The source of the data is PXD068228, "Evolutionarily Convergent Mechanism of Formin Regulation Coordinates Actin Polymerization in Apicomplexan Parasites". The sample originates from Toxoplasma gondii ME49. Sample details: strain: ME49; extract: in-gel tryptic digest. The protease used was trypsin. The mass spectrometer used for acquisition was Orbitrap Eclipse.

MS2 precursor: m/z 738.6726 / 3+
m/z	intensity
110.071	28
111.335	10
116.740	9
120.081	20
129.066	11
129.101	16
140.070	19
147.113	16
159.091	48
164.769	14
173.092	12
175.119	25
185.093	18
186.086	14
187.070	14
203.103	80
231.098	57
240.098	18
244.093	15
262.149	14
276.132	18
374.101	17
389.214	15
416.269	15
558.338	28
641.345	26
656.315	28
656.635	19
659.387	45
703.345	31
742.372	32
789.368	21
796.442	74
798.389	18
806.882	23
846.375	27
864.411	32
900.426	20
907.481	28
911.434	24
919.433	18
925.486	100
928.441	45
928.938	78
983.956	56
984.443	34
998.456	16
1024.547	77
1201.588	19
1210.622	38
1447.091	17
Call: TEQGADESDAWVEHTAAAVAR
Certainty: almost certain
Molecular formula: C92H140N28O36; Calculated monoisotopic mass: 2212.9985 Da; Bond coverage: 14 of 20; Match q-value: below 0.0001; From protein: pyruvate kinase (PYKII, A0A125YUJ7); Position in protein: 835-855; Observed mass: 2212.996 Da
Ion assignments: [(110.071, "immonium H"), (129.066, "int(GA)"), (159.091, "immonium W"), (173.092, "int(TA)"), (175.119, "y1"), (186.086, "int(QG)"), (187.070, "int(AD)"), (203.103, "a2"), (231.098, "b2"), (244.093, "int(GAD)"), (416.269, "y4"), (558.338, "y6"), (641.345, "y12++"), (659.387, "y7"), (742.372, "y14++"), (796.442, "y8"), (798.389, "y15-NH3++"), (806.882, "y15++"), (864.411, "y16++"), (907.481, "y9-H2O"), (919.433, "y18-H2O++"), (925.486, "y9"), (928.441, "y18++"), (928.938, "y18++ 13C"), (983.956, "y19-NH3++"), (1024.547, "y10"), (1210.622, "y11")]